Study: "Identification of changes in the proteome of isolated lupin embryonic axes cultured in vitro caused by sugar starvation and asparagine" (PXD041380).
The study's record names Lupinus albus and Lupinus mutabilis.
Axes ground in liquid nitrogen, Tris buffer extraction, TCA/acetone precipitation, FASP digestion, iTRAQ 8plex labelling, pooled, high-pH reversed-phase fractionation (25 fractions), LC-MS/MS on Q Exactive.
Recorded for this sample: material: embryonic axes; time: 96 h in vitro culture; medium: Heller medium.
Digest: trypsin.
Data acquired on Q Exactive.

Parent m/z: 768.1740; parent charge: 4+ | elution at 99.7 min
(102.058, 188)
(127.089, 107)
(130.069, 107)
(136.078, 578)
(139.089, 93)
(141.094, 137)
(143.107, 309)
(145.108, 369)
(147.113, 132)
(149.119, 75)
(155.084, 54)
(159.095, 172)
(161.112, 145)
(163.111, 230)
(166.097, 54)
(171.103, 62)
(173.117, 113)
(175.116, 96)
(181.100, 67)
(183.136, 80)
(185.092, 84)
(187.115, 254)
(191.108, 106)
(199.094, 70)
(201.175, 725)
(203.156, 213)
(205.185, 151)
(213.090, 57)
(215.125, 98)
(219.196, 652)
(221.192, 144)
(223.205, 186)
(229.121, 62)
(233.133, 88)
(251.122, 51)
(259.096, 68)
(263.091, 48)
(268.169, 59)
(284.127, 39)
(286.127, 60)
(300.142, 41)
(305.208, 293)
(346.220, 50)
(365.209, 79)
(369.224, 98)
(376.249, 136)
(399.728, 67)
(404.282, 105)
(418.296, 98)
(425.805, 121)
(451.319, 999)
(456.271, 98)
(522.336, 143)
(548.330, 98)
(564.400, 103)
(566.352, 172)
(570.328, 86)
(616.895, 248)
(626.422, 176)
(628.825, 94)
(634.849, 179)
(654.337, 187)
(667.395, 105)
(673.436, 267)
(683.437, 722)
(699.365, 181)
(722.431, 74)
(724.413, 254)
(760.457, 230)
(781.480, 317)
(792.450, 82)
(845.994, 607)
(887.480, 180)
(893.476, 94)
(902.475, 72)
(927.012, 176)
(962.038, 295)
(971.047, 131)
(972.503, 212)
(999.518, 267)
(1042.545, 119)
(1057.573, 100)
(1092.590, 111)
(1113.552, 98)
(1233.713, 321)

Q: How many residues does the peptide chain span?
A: It has 19 residues.

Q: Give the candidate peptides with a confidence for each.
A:
  [iTRAQ8plex]-K[iTRAQ8plex]LPGEVISEEYSLEYGTDK[iTRAQ8plex] 99%

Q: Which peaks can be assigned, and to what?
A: 451.319 -> y1+ | 566.352 -> y2+ | 667.395 -> y3+ | 724.413 -> y4+ | 887.480 -> y5+ | 425.805 -> b2++ | 616.895 -> b6++ | 673.436 -> b7++ | 781.480 -> b9++ | 845.994 -> b10++ | 971.047 -> b12++ | 548.330 -> y2-H2O+ | 962.038 -> b12-H2O++ | 284.127 -> int(PGE) | 136.078 -> imm Y

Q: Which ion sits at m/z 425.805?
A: m/z 425.805 is labelled b2++, which refers to the first 2 residues (KL), charge 2+.

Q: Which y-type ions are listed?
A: y1, y2, y3, y4 and y5.